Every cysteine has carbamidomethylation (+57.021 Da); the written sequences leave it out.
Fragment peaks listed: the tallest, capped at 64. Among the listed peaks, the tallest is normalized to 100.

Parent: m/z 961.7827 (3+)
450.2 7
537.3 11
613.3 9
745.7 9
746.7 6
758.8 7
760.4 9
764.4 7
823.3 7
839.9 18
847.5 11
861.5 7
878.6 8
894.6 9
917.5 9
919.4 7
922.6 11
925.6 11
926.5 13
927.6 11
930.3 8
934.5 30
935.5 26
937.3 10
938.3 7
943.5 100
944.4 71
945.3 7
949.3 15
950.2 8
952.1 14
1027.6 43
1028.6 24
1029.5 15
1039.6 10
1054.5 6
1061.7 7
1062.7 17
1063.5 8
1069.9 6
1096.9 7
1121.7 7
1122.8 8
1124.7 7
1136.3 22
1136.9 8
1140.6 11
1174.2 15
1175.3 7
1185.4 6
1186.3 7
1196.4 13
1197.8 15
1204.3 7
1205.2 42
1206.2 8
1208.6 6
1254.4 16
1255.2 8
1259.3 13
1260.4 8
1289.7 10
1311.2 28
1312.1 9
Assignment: AAEELVFGEDEVTSGAASDLQQVSGM[Oxidation]AR
Posterior probability: 0.90
Molecular formula: C119H191N33O48S
Precursor error: +0.8 ppm
Intensity explained: 16%
Backbone bonds with an ion: 9 of 27
Species: Chlamydomonas reinhardtii
What each peak is:
450.2 7 y4
537.3 11 y5
613.3 9 b6
745.7 9 n/a
746.7 6 n/a
758.8 7 b15-H2O^2
760.4 9 b7
764.4 7 y7
823.3 7 n/a
839.9 18 n/a
847.5 11 y17^2
861.5 7 n/a
878.6 8 n/a
894.6 9 n/a
917.5 9 n/a
919.4 7 n/a
922.6 11 n/a
925.6 11 n/a
926.5 13 n/a
927.6 11 n/a
930.3 8 n/a
934.5 30 n/a
935.5 26 n/a
937.3 10 n/a
938.3 7 n/a
943.5 100 n/a
944.4 71 n/a
945.3 7 n/a
949.3 15 n/a
950.2 8 n/a
952.1 14 n/a
1027.6 43 n/a
1028.6 24 n/a
1029.5 15 n/a
1039.6 10 n/a
1054.5 6 n/a
1061.7 7 n/a
1062.7 17 y21^2
1063.5 8 n/a
1069.9 6 n/a
1096.9 7 n/a
1121.7 7 n/a
1122.8 8 n/a
1124.7 7 b22^2
1136.3 22 y22^2
1136.9 8 n/a
1140.6 11 n/a
1174.2 15 b23^2
1175.3 7 n/a
1185.4 6 y23^2
1186.3 7 n/a
1196.4 13 n/a
1197.8 15 n/a
1204.3 7 n/a
1205.2 42 n/a
1206.2 8 n/a
1208.6 6 b24-H2O^2
1254.4 16 n/a
1255.2 8 n/a
1259.3 13 n/a
1260.4 8 n/a
1289.7 10 b12
1311.2 28 n/a
1312.1 9 n/a

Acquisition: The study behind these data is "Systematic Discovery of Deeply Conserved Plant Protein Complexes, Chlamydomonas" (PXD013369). Biological source: Chlamydomonas reinhardtii. Recorded for this sample: run type: fraction series; strain: UTEX 2337 (cell wall-less); material: whole cells; extract: nuclear extract (CelLytic PN kit); method: size exclusion fractionation (BioSep-SEC-s4000), Orbitrap Fusion; fraction: 14. The proteins underwent trypsin digestion. Fragment tolerance: 0.5 m/z.